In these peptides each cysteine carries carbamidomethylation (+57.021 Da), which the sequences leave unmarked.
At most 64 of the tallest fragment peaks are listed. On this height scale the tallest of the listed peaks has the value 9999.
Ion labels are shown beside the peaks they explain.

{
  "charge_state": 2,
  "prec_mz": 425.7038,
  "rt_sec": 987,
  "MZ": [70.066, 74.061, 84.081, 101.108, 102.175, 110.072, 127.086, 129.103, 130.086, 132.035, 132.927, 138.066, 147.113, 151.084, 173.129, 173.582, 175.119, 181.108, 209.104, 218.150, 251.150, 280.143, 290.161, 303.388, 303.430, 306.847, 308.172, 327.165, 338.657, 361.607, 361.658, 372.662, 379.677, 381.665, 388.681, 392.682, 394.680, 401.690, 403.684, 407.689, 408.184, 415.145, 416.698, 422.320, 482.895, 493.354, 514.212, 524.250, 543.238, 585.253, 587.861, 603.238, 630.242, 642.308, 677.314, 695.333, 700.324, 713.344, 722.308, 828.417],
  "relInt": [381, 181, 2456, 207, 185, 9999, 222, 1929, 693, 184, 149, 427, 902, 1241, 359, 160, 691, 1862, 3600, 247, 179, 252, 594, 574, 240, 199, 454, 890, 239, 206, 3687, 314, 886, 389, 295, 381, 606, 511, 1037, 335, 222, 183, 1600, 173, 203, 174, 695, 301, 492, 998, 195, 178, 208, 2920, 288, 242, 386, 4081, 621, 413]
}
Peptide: no reliable match

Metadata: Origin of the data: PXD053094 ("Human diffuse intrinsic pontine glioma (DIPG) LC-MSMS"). Sampled organism(s): Homo sapiens. Sample details: material: anti-Flag immunoprecipitate from whole-cell lysate; extract: Flag affinity pull-down, SDS-PAGE gel bands. Proteins were subjected to digestion with trypsin. Mass spectrometer: Q Exactive HF. Fragmentation method: HCD.